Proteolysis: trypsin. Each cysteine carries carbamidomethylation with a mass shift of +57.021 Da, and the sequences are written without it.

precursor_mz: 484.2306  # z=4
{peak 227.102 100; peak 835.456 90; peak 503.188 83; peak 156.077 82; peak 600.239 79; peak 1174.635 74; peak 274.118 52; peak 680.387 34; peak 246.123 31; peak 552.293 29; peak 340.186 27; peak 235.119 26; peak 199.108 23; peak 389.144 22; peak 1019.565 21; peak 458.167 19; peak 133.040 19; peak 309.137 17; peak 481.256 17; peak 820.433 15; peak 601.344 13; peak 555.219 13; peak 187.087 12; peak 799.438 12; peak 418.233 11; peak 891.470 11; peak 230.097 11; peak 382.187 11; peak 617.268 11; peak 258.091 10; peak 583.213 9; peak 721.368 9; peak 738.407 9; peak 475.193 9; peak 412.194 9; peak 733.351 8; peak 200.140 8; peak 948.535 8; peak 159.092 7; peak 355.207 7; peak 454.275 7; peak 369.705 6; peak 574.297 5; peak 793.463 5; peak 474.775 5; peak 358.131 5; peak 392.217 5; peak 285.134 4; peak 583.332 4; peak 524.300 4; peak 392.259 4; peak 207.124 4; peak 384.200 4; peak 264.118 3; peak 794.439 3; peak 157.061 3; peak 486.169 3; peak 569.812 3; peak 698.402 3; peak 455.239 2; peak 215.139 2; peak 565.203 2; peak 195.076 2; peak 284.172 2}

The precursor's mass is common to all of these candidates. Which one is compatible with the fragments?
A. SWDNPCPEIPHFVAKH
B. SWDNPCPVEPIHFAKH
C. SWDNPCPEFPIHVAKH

A fits best.

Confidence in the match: 99%
Annotation: y1 (156.077); Imm-W (159.092); internal PE-CO (199.108); internal AK (200.140); internal PH-CO (207.124); internal PE (227.102); internal PC-CO (230.097); internal PH (235.119); a2 (246.123); internal PC (258.091); b2 (274.118); y2 (284.172); internal HF (285.134); internal PEI (340.186); y3 (355.207); y6^2 (369.705); internal PHF (382.187); internal HFV (384.200); b3 (389.144); y10^3 (392.217); y7^2 (418.233); y4 (454.275); internal HFVA (455.239); y8^2 (474.775); a4 (475.193); internal PHFV (481.256); b4 (503.188); internal PHFVA (552.293); internal PEIPH (574.297); b5-NH3 (583.213); b5 (600.239); y5 (601.344); internal PHFVAK (680.387); y6-NH3 (721.368); y6 (738.407); y7 (835.456); y8 (948.535); y10 (1174.635)